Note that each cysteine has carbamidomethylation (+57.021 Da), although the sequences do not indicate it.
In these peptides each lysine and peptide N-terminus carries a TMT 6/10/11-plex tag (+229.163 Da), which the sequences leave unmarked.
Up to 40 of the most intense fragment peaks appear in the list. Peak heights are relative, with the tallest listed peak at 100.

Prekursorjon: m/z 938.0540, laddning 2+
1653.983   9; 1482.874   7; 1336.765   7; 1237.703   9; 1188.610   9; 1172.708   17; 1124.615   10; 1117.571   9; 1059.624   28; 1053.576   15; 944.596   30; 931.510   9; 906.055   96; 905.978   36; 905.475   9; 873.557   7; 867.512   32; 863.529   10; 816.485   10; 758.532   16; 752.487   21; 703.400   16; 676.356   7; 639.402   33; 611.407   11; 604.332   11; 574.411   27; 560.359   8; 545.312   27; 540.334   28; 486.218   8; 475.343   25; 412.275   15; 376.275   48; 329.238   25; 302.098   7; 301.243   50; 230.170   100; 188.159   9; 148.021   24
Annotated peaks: intact tag 230.170 | a1 301.243 | int. N[+0.9840]AD 302.098 | b1 329.238 | y1 376.275 | b2-CH4SO 412.275 | y2 475.343 | b3-CH4SO 540.334 | y3 574.411 | b3 604.332 | b4-CH4SO 639.402 | b4 703.400 | b5-CH4SO 752.487 | y5 758.532 | b5 816.485 | b6-CH4SO 867.512 | y6 873.557 | prec-CH4SO^2 906.055 | b6 931.510 | y7 944.596 | b8-CH4SO 1053.576 | y8 1059.624 | b8 1117.571 | b9-CH4SO 1124.615 | y9 1172.708 | b9 1188.610 | b10-CH4SO 1237.703 | b11-CH4SO 1336.765 | y12-CH4SO 1482.874
Suggested sequence: VM[+15.9949]QVLN[+0.9840]ADAIVVK
Probability: 99%
Competing matches: none
Modified residues: oxidation on M2 and deamidation on N6; Molecular formula: C78[13C]8H149N17[15N]2O24S; Calculated monoisotopic mass: 1874.0953 Da; Explained intensity: 82%; Backbone bonds with an ion: 11 of 12; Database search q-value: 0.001; Source protein: Staphylococcal nuclease domain-containing protein 1 (Snd1, Q78PY7); Species: Mus musculus

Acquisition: Organism: Mus musculus. Conditions of this sample: strain: C57BL/6J; genotype: wild type. Enzyme: trypsin. MS used: Orbitrap Fusion Lumos.